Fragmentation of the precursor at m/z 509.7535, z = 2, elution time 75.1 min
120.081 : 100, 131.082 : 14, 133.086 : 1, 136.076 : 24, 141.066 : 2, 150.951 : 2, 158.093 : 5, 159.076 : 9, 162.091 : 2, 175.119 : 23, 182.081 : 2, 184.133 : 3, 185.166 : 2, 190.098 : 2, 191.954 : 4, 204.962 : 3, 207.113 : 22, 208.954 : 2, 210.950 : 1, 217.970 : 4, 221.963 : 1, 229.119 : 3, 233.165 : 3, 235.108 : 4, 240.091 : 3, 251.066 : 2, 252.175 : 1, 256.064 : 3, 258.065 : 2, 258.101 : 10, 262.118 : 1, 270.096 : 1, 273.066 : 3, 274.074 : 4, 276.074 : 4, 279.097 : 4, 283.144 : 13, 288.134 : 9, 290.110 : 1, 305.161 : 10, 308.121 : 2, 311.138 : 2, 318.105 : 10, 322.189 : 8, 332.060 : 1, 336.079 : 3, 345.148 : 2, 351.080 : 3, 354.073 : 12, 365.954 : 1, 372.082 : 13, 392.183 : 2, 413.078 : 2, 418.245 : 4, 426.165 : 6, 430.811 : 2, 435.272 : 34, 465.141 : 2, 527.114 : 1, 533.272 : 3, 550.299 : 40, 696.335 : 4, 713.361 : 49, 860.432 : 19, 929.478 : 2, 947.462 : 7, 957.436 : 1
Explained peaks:
ion	m/z
y1	175.119
y2	322.189
y3	435.272
y4	550.299
y5	713.361
y6	860.432
y7	947.462
b2	159.076
y1-NH3	158.093
y2-NH3	305.161
y3-NH3	418.245
y4-NH3	533.272
y5-NH3	696.335
b2-H2O	141.066
b3-H2O	288.134
a2	131.082
int. SF-CO	207.113
int. DL	229.119
int. SF	235.108
int. YD	279.097
int. FY-CO	283.144
int. FY	311.138
int. YDL	392.183
int. FYD	426.165
imm(F)	120.081
imm(Y)	136.076
Peptide: ASFYDLFR (very high, 99%)
Modifications: none; Theoretical neutral mass: 1017.4920 Da; Precursor mass error: +0.5 ppm; Bond coverage: 7 of 7; Observed mass: 1017.492 Da; Order not fixed by the main ion series: none

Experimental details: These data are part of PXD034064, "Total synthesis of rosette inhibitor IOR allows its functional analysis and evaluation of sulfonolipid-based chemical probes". Proteins were cut into peptides with trypsin.